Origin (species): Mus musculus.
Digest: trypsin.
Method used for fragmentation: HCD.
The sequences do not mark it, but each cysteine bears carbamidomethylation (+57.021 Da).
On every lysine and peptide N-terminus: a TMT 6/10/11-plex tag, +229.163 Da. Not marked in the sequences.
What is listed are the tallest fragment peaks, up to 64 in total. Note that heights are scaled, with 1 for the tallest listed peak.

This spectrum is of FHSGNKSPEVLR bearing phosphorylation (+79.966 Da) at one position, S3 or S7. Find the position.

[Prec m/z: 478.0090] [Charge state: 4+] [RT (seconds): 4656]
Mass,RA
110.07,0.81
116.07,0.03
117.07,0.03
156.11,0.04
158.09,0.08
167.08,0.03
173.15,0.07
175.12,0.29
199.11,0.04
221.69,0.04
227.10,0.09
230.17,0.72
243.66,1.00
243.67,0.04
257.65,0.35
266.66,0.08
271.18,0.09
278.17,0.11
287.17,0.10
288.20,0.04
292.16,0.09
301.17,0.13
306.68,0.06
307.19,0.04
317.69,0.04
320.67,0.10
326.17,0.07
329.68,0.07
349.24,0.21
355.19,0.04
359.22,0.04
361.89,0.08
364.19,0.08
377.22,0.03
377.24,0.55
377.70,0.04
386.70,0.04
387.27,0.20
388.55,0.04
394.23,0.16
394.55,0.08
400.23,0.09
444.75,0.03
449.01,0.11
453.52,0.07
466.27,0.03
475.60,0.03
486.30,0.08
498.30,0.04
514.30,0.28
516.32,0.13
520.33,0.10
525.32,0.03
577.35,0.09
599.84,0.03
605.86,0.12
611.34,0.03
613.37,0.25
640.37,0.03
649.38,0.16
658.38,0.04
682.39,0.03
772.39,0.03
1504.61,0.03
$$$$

It is on S7, making the peptide FHSGNKS(ph)PEVLR. b3(2+) at 301.17, b4(2+) at 329.68 and b5(2+) at 386.70: consistent with S7, not with S3.

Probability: 0.99
Labelled peaks: 175.12: y1 +R, 288.20: y2 +L, 387.27: y3 +V, 516.32: y4 +E, 613.37: y5 +P, 307.19: y5(2+), 377.24: b1 +F, 514.30: b2 +H, 257.65: b2(2+), 301.17: b3(2+) +S, 329.68: b4(2+) +G, 772.39: b5 +N, 386.70: b5(2+), 158.09: y1-NH3, 271.18: y2-NH3, 498.30: y4-H2O, 682.39: y6-H3PO4, 520.33: y7-H3PO4(2+), 577.35: y8-H3PO4(2+), 605.86: y9-H3PO4(2+), 649.38: y10-H3PO4(2+), 292.16: b3-H2O(2+), 320.67: b4-H2O(2+), 377.70: b5-H2O(2+), 599.84: b7-H3PO4(2+), 349.24: a1, 486.30: a2, 453.52: precursor-H3PO4(4+), 199.11: internal PE-CO, 227.10: internal PE, 326.17: internal PEV, 110.07: imm(H), 230.17: cleaved tag